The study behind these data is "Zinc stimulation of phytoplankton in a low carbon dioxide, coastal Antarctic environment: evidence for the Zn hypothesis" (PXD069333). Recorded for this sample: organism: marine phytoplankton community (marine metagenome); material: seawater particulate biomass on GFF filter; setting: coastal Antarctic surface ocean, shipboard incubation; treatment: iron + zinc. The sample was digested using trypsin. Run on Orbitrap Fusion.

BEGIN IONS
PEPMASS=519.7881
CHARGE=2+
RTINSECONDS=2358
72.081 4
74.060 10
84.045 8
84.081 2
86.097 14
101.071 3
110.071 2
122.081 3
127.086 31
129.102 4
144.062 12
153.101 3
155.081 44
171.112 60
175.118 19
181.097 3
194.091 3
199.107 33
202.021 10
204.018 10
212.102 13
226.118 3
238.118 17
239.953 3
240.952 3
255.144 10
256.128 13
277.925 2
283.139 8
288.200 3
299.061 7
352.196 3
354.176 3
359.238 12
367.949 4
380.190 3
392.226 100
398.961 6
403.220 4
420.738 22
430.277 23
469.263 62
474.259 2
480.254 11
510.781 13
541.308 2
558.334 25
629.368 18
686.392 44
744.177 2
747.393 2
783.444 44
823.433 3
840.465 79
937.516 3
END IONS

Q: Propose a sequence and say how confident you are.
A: TPGPGAQAALR (confidence 99%)

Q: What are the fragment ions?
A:
| m/z | ion |
|---|---|
| 74.06 | a1 |
| 84.05 | Q-NH3 immonium |
| 86.10 | L/I immonium |
| 101.07 | Q immonium |
| 127.09 | PG-CO internal |
| 155.08 | PG internal |
| 171.11 | a2 |
| 175.12 | y1 |
| 181.10 | b2-H2O |
| 199.11 | b2 |
| 212.10 | GPG internal |
| 226.12 | PGA internal |
| 238.12 | b3-H2O |
| 256.13 | b3 |
| 283.14 | GPGA internal |
| 288.20 | y2 |
| 354.18 | PGAQ internal |
| 359.24 | y3 |
| 380.19 | PGPGA internal |
| 392.23 | y8++ |
| 420.74 | y9++ |
| 430.28 | y4 |
| 469.26 | y10++ |
| 510.78 | parent-H2O++ |
| 541.31 | y5-NH3 |
| 558.33 | y5 |
| 629.37 | y6 |
| 686.39 | y7 |
| 783.44 | y8 |
| 823.43 | y9-NH3 |
| 840.47 | y9 |
| 937.52 | y10 |

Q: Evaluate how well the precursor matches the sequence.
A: Referenced to the computed m/z of 519.7882, the error is -0.1 ppm.